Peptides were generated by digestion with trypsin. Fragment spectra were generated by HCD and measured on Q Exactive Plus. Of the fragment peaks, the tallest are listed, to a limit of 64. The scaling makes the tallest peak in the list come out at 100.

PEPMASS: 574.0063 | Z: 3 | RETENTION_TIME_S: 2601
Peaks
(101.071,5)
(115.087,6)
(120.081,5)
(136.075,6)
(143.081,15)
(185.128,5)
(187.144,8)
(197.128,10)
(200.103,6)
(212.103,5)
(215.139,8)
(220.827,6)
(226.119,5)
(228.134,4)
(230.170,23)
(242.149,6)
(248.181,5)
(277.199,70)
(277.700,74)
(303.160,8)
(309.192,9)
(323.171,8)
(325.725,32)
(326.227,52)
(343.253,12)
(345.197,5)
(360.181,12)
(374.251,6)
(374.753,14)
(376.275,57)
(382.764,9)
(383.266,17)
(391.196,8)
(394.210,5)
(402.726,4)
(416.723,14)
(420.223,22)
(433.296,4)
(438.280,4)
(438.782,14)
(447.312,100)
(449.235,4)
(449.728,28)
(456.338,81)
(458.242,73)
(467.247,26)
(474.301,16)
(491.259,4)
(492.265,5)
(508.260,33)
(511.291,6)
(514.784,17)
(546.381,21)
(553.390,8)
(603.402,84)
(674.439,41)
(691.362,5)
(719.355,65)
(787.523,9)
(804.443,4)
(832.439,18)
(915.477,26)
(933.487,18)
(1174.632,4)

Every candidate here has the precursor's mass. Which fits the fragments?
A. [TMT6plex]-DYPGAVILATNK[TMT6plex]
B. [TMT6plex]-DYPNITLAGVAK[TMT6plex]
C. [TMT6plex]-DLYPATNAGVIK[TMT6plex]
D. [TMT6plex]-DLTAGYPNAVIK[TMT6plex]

[TMT6plex]-DYPNITLAGVAK[TMT6plex], labeled B.

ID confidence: near certain
Annotation: y1 376.275 | y2 447.312 | y3 546.381 | y4 603.402 | y5 674.439 | y6 787.523 | b1 345.197 | b2 508.260 | b4 719.355 | b5 832.439 | b6 933.487 | b9 1174.632 | b6-H2O 915.477 | a4 691.362 | a5 804.443 | int. AGV 228.134 | int. LAG 242.149 | imm(Y) 136.075 | cleaved tag 230.170